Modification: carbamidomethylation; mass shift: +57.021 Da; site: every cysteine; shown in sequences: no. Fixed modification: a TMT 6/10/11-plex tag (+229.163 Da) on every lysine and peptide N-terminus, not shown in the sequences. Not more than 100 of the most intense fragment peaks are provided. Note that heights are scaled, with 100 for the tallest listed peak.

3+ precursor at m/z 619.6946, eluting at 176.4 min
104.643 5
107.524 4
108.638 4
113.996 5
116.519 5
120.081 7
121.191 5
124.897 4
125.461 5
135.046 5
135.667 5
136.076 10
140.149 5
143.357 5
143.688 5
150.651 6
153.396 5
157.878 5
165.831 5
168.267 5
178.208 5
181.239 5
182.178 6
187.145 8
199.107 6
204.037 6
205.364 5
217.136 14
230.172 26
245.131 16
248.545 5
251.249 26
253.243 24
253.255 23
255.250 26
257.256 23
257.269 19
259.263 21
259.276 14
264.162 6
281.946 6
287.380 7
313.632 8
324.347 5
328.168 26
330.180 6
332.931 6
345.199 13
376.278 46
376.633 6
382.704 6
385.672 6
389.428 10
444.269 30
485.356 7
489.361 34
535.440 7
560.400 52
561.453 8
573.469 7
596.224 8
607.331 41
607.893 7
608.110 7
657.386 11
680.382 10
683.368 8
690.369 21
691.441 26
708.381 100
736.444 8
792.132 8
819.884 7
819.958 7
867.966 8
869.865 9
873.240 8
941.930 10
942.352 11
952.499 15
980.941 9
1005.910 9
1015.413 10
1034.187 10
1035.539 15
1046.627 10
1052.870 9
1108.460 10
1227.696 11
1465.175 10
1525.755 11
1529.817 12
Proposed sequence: DVYTPFTLMAIK
Confidence: 99%
Formula: C82[13C]8H143N15[15N]2O22S; Calculated mass: 1856.0523 Da; Precursor error: +5.2 ppm; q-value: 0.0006; Protein's organism: Mytilus galloprovincialis; Precursor neutral mass: 1856.062 Da
Fragment ions:
120.081 → imm. F
136.076 → imm. Y
230.172 → tag ion
345.199 → b(1)
376.278 → y(1)
444.269 → b(2)
489.361 → y(2)
560.400 → y(3)
607.331 → b(3)
680.382 → a(4)
690.369 → b(4)-H2O
691.441 → y(4)
708.381 → b(4)
952.499 → b(6)
1035.539 → b(7)-H2O

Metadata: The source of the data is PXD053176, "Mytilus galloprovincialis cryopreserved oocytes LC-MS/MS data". Organism of origin: Mytilus galloprovincialis. Sample conditions: material: oocytes; multiplexed conditions: seawater control, DMSO 1.5 M, ethylene glycol 1.5 M, each cryoprotectant with flash freezing or monitored slow freezing; fraction: 8. For digestion, trypsin was used. Recorded on LTQ Orbitrap Elite.